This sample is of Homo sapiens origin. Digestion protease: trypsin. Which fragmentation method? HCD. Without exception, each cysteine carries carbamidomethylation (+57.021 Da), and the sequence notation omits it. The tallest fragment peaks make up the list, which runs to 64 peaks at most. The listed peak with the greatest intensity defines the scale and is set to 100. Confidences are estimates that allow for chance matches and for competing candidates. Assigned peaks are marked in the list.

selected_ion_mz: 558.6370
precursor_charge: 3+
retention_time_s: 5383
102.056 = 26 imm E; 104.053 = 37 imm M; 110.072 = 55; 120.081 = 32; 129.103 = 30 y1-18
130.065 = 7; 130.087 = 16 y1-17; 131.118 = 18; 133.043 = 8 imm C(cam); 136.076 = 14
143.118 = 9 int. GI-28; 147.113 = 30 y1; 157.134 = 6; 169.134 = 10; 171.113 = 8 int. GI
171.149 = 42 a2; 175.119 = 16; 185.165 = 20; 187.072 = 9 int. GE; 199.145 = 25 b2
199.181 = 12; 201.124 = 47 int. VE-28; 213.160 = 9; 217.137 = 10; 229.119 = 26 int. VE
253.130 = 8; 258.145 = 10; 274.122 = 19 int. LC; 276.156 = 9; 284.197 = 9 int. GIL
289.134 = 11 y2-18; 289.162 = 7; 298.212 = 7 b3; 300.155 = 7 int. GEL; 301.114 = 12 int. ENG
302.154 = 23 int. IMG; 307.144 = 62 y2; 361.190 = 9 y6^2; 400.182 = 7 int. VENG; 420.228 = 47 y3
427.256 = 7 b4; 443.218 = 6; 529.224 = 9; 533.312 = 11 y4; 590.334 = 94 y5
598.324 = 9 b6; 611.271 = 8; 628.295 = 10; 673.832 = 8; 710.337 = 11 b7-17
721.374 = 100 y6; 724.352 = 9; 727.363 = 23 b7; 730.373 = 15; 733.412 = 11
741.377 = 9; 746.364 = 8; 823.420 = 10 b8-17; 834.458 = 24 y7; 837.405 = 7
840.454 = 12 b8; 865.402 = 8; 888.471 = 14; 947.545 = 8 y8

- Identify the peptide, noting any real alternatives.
  VVVENGELIMGILCK [secure]

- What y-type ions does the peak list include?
  y1, y2, y3, y4, y5, y6, y7 and y8.

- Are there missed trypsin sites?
  No.